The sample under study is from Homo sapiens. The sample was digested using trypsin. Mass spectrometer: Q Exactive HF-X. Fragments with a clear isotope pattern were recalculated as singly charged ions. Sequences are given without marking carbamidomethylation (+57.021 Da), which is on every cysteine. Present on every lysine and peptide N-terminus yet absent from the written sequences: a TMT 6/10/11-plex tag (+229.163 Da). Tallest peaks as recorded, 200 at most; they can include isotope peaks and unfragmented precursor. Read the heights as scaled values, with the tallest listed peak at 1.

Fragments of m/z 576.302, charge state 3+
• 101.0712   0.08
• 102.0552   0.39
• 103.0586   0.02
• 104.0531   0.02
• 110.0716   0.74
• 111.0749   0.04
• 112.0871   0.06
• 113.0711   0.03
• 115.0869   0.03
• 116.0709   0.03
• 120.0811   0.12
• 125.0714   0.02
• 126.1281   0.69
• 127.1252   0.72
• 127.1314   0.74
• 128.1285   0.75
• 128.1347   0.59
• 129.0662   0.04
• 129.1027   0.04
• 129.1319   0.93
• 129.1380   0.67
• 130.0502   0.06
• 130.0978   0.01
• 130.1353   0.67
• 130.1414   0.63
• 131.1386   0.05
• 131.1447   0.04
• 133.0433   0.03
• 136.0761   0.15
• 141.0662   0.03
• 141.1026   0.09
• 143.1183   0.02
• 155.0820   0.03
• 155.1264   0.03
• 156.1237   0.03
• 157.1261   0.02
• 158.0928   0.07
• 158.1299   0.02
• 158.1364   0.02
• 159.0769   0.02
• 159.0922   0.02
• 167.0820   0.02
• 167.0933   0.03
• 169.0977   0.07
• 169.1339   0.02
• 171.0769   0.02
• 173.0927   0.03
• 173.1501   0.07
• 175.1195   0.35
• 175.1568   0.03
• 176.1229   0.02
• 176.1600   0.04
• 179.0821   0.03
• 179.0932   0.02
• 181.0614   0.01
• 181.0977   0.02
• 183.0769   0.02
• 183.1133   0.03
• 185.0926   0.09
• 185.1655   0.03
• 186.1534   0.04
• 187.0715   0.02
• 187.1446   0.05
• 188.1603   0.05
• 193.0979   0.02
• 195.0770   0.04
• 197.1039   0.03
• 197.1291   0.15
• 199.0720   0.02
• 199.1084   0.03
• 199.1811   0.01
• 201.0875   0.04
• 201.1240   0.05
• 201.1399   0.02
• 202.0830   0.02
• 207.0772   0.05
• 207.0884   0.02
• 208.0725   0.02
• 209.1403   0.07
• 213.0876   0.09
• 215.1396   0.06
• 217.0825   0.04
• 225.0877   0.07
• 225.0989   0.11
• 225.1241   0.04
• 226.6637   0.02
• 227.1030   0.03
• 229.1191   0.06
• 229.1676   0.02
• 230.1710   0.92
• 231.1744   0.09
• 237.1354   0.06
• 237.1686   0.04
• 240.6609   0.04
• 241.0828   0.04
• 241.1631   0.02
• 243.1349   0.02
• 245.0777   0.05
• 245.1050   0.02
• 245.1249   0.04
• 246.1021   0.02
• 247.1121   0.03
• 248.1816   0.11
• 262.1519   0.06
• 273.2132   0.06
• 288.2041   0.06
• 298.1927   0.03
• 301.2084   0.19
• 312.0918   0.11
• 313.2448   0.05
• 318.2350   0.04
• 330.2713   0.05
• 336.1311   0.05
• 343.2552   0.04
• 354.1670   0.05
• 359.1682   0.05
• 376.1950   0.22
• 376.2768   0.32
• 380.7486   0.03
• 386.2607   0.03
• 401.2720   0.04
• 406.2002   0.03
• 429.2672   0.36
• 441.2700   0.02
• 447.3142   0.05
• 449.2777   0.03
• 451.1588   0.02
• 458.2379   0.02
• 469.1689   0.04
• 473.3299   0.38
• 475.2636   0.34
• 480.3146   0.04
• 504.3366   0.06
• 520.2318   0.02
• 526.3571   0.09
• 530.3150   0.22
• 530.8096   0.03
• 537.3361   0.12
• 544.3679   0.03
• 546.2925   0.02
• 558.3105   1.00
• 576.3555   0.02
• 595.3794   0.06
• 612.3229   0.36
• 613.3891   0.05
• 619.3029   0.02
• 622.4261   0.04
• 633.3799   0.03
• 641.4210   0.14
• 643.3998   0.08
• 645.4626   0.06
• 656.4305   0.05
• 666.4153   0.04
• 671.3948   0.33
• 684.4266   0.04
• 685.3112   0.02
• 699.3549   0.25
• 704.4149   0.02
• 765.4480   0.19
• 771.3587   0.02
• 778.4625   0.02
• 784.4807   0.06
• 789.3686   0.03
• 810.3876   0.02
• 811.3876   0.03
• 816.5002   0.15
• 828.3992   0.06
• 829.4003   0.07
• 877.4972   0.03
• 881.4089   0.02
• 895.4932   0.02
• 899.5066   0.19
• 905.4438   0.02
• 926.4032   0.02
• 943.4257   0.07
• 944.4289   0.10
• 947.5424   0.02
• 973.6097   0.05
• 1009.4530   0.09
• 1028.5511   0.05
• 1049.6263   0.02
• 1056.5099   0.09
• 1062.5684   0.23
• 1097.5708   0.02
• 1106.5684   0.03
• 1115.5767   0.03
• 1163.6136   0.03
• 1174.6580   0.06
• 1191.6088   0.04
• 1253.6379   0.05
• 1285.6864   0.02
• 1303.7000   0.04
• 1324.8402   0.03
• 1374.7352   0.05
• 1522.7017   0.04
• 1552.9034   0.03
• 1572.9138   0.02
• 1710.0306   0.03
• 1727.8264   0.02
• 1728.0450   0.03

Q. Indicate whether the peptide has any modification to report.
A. No, none to report.

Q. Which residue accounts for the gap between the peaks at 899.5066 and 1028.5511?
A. The match is glutamate (E): gap 129.0445, residue mass 129.0426.

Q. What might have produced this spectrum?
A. AQEILDESHVNSR (99%)

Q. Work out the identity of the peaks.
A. 101.07: Q immonium, 102.06: E immonium, 103.06: E immonium isotope, 110.07: H immonium, 111.07: H immonium isotope, 112.09: R-NH3 immonium, 126.13: reporter ion, 127.13: reporter ion, 127.13: reporter ion, 128.13: reporter ion, 128.13: reporter ion, 129.13: reporter ion, 129.14: reporter ion, 130.14: reporter ion, 130.14: reporter ion, 131.14: reporter ion, 131.14: reporter ion, 158.09: y1-NH3, 175.12: y1, 176.12: y1 isotope, 197.10: internal-SH-CO, 199.07: internal-ES-H2O, 201.12: internal-LD-CO, 202.08: internal-NS, 207.09: internal-SH-H2O, 209.14: internal-HV-CO, 215.14: internal-EI-CO, 217.08: internal-ES, 225.10: internal-SH, 225.12: internal-EI-H2O, 229.12: internal-LD, 230.17: intact tag, 231.17: intact tag isotope, 237.14: internal-HV, 243.13: internal-EI, 245.08: internal-DE, 245.12: y2-NH3, 262.15: y2, 273.21: a1, 301.21: b1, 359.17: y3-NH3, 376.20: y3, 401.27: a2, 429.27: b2, 458.24: y4-NH3, 469.17: internal-DESH, 475.26: y4, 530.32: a3, 558.31: b3, 612.32: y5, 643.40: a4, 671.39: b4, 699.35: y6, 784.48: b5, 810.39: y7-H2O, 828.40: y7, 899.51: b6, 926.40: y8-NH3, 943.43: y8, 1028.55: b7, 1056.51: y9, 1097.57: b8-H2O, 1115.58: b8

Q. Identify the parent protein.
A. Nesprin-1 (SYNE1, Q8NF91), residues 3662 to 3674.

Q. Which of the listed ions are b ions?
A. b1, b2, b3, b4, b5, b6, b7 and b8.

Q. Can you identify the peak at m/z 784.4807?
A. m/z 784.4807 is assigned as b5, that is, the first 5 residues (AQEIL), charge 1+.